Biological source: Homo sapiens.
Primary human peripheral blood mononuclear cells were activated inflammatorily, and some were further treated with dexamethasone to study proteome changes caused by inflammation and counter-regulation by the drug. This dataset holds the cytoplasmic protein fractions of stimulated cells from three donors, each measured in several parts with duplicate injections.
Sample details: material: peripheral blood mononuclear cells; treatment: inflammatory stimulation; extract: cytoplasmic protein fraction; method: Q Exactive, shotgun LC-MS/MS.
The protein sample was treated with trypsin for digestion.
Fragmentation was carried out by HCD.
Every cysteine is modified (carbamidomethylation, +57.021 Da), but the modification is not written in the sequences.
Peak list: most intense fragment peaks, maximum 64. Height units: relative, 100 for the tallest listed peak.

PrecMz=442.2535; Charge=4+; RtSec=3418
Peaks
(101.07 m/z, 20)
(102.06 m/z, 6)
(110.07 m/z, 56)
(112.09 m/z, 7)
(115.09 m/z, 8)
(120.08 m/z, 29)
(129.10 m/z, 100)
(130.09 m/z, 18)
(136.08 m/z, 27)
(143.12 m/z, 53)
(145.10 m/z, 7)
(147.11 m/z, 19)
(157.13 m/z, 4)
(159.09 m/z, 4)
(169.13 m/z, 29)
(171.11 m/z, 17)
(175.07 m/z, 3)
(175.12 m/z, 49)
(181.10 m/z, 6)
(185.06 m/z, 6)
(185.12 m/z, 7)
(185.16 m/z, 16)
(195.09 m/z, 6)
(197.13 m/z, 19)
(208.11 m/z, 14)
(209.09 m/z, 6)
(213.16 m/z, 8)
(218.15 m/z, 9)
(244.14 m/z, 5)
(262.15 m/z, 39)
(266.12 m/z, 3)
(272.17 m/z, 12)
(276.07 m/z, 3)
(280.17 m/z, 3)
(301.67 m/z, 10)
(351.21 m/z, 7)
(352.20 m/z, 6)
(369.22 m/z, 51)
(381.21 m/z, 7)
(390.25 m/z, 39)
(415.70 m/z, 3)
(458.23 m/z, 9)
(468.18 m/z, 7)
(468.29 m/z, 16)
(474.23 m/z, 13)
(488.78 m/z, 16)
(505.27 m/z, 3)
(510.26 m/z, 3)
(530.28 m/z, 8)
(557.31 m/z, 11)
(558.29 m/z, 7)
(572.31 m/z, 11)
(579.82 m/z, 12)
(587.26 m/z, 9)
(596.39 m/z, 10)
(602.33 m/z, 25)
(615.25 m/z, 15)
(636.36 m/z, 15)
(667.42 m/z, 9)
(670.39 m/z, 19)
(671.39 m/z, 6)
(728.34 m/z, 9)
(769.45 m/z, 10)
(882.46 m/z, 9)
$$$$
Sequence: AVQPVLVSRVDPDSRK
Estimated confidence: 0.99
Competing matches: none close
Modified residues: none
Mass error: +0.1 ppm
Protein match: Lysophosphatidylcholine acyltransferase 2 (LPCAT2, Q7L5N7)
Species: Homo sapiens
Precursor neutral mass: 1764.985 Da
Order not fixed by the main ion series: A1-V2, Q3-V5, S8-D11, S14-R15
Assignments: 101.07 -> imm Q; 112.09 -> imm R-NH3; 129.10 -> y(1)-H2O; 130.09 -> y(1)-NH3; 143.12 -> a(2); 147.11 -> y(1); 171.11 -> b(2); 301.67 -> y(5)²⁺; 390.25 -> y(3); 458.23 -> internal-SRVD; 505.27 -> y(4); 530.28 -> y(9)²⁺; 579.82 -> y(10)²⁺; 602.33 -> y(5); 636.36 -> y(11)²⁺